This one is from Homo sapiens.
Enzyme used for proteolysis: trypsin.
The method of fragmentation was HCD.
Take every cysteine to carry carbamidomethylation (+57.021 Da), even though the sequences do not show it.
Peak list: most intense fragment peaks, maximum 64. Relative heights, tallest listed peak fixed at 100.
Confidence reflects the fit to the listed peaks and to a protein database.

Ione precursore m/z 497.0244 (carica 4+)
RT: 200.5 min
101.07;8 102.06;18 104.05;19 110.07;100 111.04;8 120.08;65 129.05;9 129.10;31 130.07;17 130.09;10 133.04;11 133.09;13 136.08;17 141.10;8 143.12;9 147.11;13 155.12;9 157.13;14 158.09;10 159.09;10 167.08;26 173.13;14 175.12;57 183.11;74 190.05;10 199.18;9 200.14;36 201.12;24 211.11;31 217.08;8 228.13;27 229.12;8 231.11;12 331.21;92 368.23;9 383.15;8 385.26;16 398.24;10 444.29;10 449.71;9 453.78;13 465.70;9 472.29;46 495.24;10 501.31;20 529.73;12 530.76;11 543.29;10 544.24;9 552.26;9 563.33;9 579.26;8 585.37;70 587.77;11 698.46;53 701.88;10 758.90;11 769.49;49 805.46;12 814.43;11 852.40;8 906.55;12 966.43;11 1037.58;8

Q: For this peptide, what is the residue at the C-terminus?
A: Arginine, symbol R.

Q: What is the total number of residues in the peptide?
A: 17 residues.

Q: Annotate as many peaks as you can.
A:
175.12 → y1
385.26 → y3
472.29 → y4
585.37 → y5
698.46 → y6
769.49 → y7
906.55 → y8
453.78 → y8^2
1037.58 → y9
701.88 → y12^2
758.90 → y13^2
228.13 → b2
158.09 → y1-17
368.23 → y3-17
814.43 → y14-17^2
211.11 → b2-17
200.14 → a2
173.13 → IS-28 internal
183.11 → IS-18 internal
201.12 → IS internal
229.12 → DI internal
101.07 → Q immonium
104.05 → M immonium
110.07 → H immonium

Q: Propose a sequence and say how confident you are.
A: LNIQNHDIMHAIISPLR, secure, 99%